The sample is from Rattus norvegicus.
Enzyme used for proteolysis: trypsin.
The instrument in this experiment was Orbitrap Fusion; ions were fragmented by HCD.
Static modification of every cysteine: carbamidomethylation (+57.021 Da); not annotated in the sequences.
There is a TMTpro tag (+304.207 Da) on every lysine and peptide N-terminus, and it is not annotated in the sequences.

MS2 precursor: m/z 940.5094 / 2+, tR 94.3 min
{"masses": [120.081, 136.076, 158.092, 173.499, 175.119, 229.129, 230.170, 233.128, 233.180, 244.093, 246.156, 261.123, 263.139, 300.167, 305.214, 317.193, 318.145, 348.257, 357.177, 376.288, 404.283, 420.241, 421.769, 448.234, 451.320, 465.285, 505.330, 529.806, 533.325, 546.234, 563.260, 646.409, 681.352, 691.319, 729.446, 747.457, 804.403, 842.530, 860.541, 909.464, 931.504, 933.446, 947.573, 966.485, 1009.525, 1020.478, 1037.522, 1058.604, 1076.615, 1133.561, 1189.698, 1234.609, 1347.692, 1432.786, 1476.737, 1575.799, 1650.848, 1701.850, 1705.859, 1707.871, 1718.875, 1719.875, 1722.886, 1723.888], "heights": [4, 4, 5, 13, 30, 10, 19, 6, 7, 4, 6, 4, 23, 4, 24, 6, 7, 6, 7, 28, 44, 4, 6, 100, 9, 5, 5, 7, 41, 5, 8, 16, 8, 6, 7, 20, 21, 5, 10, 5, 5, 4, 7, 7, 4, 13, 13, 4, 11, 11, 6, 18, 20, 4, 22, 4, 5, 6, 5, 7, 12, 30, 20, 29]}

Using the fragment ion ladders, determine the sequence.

The precursor, m/z 940.5094 with charge state 2+, has neutral mass 1879.004 Da.

The y-ion series, read from the C-terminus, with a start of 19.018 (water plus a proton):
y1 175.119: +156.101 = R
y2 246.156: +71.037 = A
y3 317.193: +71.037 = A
y4 448.234: +131.041 = M
y5 563.260: +115.026 = D
y6 691.319: +128.059 = Q
y7 804.403: +113.084 = L/I
y8 933.446: +129.043 = E
y9 1020.478: +87.032 = S
y10 1133.561: +113.083 = L/I
y11 1234.609: +101.048 = T
y12 1347.692: +113.083 = L/I
y13 1476.737: +129.045 = E
How far from the last y ion to MH+? 403.27 = V with the terminal +304.21

b series, N-terminal end first, starting from the mass of a proton (1.007):
b1 404.283: +403.276 = V with the terminal +304.21
b2 533.325: +129.042 = E
b3 646.409: +113.084 = L/I
b4 747.457: +101.048 = T
b5 860.541: +113.084 = L/I
b6 947.573: +87.032 = S
b7 1076.615: +129.042 = E
b8 1189.698: +113.083 = L/I
b10 1432.786: +243.088 = perhaps D + Q, or E + N, or G + W (order unknown)

Spectrum assigned to VELTLSELQDMAAR (calc. 1879.005 Da). The mass differences alone cannot distinguish L from I.

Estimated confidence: confident
Identified fragments:
y1-NH3+: 158.092
y1+: 175.119
y2-NH3+: 229.129
int. QD: 244.093
y2+: 246.156
y3-NH3+: 300.167
intact tag: 305.214
y3+: 317.193
int. LQD: 357.177
a1+: 376.288
b1+: 404.283
y4+: 448.234
a2+: 505.330
b2+: 533.325
y5-NH3+: 546.234
y5+: 563.260
b3+: 646.409
y6+: 691.319
b4-H2O+: 729.446
b4+: 747.457
y7+: 804.403
b5-H2O+: 842.530
b5+: 860.541
precursor-H2O++: 931.504
y8+: 933.446
b6+: 947.573
y9+: 1020.478
b7-H2O+: 1058.604
b7+: 1076.615
y10+: 1133.561
b8+: 1189.698
y11+: 1234.609
y12+: 1347.692
b10+: 1432.786
y13+: 1476.737